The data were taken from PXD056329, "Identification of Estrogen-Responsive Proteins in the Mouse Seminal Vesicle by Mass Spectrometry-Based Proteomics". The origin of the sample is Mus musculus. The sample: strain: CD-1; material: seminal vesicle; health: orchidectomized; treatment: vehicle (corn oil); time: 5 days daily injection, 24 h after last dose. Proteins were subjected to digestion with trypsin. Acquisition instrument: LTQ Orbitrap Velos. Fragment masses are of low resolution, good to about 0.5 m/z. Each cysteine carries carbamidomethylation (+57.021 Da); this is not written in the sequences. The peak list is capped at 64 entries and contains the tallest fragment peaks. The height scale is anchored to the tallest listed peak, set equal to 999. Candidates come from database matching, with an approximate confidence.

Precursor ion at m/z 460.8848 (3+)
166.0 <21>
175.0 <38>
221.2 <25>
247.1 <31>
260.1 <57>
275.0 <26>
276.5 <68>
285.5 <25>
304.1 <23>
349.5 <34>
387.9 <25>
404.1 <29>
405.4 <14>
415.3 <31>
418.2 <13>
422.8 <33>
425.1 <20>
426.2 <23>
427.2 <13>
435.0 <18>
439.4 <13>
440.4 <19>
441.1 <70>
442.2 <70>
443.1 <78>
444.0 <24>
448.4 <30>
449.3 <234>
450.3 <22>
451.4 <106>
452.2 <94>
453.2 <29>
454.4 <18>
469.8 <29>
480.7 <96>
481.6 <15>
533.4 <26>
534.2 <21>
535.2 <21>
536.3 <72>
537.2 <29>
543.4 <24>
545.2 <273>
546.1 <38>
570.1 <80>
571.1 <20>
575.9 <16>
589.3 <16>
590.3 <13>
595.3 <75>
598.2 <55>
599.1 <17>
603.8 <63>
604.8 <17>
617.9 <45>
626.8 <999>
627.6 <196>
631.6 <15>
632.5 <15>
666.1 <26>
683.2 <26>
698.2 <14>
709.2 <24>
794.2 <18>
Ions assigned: 175.0 is y1; 304.1 is y2; 415.3 is y6++; 441.1 is y3; 480.7 is y7++; 534.2 is b4-H2O; 545.2 is y8++; 570.1 is y4; 571.1 is y4 iso1; 603.8 is b9++; 626.8 is y9++; 683.2 is b5
Likeliest peptide: KYEMMKEHER, probability 0.99
Calculated mass: 1379.6326 Da | Species: Mus musculus | Order taken from the database: none